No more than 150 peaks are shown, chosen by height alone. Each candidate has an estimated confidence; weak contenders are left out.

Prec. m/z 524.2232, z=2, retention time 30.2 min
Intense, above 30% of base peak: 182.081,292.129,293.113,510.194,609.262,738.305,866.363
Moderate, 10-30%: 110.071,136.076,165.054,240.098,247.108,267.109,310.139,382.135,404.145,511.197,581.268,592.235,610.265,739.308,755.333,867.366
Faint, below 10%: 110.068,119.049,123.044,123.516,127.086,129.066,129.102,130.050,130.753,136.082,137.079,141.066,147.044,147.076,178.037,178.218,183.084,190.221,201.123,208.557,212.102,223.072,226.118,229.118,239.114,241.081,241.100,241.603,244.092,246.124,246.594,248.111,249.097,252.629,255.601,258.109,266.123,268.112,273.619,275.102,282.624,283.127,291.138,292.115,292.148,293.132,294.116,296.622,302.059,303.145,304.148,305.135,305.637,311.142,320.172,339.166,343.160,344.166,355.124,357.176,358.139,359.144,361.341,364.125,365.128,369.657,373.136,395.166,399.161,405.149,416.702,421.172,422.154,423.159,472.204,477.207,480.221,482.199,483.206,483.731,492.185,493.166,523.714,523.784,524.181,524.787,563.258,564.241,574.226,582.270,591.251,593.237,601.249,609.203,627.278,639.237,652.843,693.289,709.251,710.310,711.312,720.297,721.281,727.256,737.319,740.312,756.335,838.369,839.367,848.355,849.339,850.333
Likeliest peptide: HEDQVEQY
P(correct): 0.99
Could also be: none in contention
Theoretical neutral mass: 1046.4305 Da
Error: +1.3 ppm
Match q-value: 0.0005
Protein match: Prelamin-A/C (LMNA, P02545)
Species: Homo sapiens
Explained peaks: 110.071 = imm(H), 136.076 = imm(Y), 137.079 = imm(Y) isotope, 182.081 = y(1), 183.084 = y(1) isotope, 201.123 = int(VE-CO), 229.118 = int(VE), 239.114 = a(2), 240.098 = int(EQ-H2O), 241.100 = int(EQ-H2O) isotope, 244.092 = int(DQ), 246.594 = b(4)-H2O^2+, 249.097 = b(2)-H2O, 255.601 = b(4)^2+, 258.109 = int(EQ), 267.109 = b(2), 268.112 = b(2) isotope, 292.129 = y(2)-H2O, 293.113 = y(2)-NH3, 293.132 = y(2)-H2O isotope, 294.116 = y(2)-NH3 isotope, 296.622 = b(5)-NH3^2+, 305.135 = b(5)^2+, 305.637 = b(5)^2+ isotope, 310.139 = y(2), 311.142 = y(2) isotope, 339.166 = int(QVE-H2O), 343.160 = int(DQV), 355.124 = int(EDQ-H2O), 357.176 = int(QVE), 364.125 = b(3)-H2O, 365.128 = b(3)-H2O isotope, 369.657 = b(6)^2+, 373.136 = int(EDQ), 382.135 = b(3), 421.172 = y(3)-H2O, 422.154 = y(3)-NH3, 423.159 = y(3)-NH3 isotope, 472.204 = int(EDQV), 482.199 = a(4), 483.206 = a(4) isotope, 492.185 = b(4)-H2O, 493.166 = b(4)-NH3, 510.194 = b(4), 511.197 = b(4) isotope, 581.268 = a(5), 582.270 = a(5) isotope, 591.251 = b(5)-H2O, 592.235 = b(5)-NH3, 593.237 = b(5)-NH3 isotope, 609.262 = b(5), 610.265 = b(5) isotope, 710.310 = a(6), 711.312 = a(6) isotope, 720.297 = b(6)-H2O, 721.281 = b(6)-NH3, 738.305 = b(6), 739.308 = b(6) isotope, 740.312 = b(6) 2nd isotope, 838.369 = a(7), 839.367 = a(7) isotope, 848.355 = b(7)-H2O, 849.339 = b(7)-NH3, 866.363 = b(7), 867.366 = b(7) isotope

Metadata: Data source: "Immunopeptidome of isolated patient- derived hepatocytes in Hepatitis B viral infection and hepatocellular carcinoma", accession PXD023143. Sampled organism(s): Homo sapiens. Experimental condition: extract: HLA-I bound peptides (immunoprecipitation). The spectra come from peptides that were not subjected to protease digestion. Setup: Orbitrap Fusion Lumos, HCD.